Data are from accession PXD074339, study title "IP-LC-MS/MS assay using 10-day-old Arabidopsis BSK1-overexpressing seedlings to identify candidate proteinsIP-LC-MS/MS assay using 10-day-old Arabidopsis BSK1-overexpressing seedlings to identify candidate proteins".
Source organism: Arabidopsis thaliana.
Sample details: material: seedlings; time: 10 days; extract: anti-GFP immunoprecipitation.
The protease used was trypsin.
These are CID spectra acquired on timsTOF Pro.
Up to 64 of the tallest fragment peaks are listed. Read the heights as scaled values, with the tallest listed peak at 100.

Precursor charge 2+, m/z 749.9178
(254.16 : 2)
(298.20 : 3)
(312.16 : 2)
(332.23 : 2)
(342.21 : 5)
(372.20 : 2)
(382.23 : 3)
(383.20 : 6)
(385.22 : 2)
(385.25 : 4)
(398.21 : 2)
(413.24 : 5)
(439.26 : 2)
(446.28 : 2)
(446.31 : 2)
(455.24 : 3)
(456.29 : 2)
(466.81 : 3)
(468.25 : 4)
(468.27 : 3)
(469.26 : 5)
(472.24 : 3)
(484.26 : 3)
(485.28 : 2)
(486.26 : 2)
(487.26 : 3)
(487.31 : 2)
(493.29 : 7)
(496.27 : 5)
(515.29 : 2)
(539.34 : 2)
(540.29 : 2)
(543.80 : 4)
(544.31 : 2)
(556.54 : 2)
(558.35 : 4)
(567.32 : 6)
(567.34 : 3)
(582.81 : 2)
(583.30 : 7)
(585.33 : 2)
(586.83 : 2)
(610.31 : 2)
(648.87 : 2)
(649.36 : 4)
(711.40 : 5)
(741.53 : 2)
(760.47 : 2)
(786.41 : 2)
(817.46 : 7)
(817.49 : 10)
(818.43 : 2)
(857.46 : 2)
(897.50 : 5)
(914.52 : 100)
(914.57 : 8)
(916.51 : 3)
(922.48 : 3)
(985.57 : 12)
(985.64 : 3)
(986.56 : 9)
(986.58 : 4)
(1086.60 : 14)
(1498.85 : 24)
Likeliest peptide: AIEVTAPGGGSLNK[Carbamidomethyl]K
Confidence: 35%
Neutral mass: 1497.821 Da
Peak labels: 332.23 y2; 385.25 a4; 413.24 b4; 543.80 y11^2; 567.32 b6-H2O; 585.33 b6; 817.46 y8; 914.52 y9; 922.48 b11-H2O; 1086.60 y11